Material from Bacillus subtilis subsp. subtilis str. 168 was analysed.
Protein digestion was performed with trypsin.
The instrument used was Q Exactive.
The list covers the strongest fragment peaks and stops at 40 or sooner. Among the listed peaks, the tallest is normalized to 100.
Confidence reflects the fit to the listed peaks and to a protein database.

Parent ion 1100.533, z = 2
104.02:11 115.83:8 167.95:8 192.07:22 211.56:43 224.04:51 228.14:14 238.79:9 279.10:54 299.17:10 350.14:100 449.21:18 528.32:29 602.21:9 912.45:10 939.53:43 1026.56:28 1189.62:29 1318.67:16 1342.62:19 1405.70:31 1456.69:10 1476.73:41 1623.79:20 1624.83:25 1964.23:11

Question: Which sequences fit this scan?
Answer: DYAVQFASEYSPNSLNGPIK - very strong

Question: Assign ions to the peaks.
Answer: 228.14 VQ internal | 279.10 b2 | 299.17 AVQ internal | 350.14 b3 | 449.21 b4 | 528.32 y5 | 939.53 y9 | 1026.56 y10 | 1189.62 y11 | 1318.67 y12 | 1405.70 y13 | 1476.73 y14 | 1623.79 y15

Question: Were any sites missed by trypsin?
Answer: Count: 0.